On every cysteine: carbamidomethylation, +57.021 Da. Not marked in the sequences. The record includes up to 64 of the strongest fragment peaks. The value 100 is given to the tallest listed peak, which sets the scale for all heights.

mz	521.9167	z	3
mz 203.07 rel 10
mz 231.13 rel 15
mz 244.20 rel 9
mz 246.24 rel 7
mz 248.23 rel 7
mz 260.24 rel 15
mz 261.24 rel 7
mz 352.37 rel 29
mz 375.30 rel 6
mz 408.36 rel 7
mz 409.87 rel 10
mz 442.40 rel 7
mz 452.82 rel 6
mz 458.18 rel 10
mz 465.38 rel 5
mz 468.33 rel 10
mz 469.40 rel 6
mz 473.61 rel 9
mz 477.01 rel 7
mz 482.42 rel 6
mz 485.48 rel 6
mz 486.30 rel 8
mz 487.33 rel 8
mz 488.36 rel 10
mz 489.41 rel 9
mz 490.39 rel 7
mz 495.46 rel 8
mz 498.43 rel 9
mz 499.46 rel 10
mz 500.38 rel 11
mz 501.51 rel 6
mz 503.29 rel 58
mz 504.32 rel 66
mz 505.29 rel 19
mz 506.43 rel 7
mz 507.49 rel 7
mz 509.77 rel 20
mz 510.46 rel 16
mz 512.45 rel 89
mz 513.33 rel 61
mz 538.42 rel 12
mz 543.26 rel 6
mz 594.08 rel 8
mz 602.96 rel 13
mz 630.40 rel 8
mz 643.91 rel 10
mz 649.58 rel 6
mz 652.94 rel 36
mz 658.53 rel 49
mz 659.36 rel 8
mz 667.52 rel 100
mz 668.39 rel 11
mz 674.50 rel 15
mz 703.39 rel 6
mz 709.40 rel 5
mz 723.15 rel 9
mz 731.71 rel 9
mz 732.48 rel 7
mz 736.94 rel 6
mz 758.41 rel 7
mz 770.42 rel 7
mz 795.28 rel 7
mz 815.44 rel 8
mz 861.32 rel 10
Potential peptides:
- TEEEEKN(+0.98)GKEELK (98%)
Mods: deamidation on N7; Chemical formula: C64H106N16O29; Share of listed intensity explained: 35%; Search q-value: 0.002; Neutral mass: 1562.728 Da; Residues whose order the peaks leave open: E5-K6, G8-E11
Ions assigned:
mz,ion
667.52,y11^2
658.53,y11-H2O^2
652.94,b11^2
352.37,y6^2
260.24,y2
231.13,b2
602.96,y10^2
538.42,y9^2
500.38,y4-H2O
203.07,a2
643.91,b11-H2O^2
409.87,y7^2
861.32,b7
488.36,y12^3
473.61,y8^2 or b12^3
703.39,y6
709.40,b12^2

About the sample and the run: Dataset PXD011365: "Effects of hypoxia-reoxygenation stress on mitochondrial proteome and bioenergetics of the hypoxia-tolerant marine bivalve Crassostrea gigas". Derived from Magallana gigas. The study asks how hypoxia-reoxygenation stress changes mitochondrial function and the mitochondrial proteome and phosphoproteome of the hypoxia-tolerant Pacific oyster. Gill mitochondria from oysters exposed to normoxia (control), 24 h hypoxia, or hypoxia followed by 1 h reoxygenation were analysed. Total mitochondrial proteome (n=3 per condition) and phosphoprotein-enriched fractions (n=5 per condition) were measured. The peptides come from proteins digested with trypsin. Acquired with CID fragmentation. Expect fragment mass errors of up to 0.5 m/z.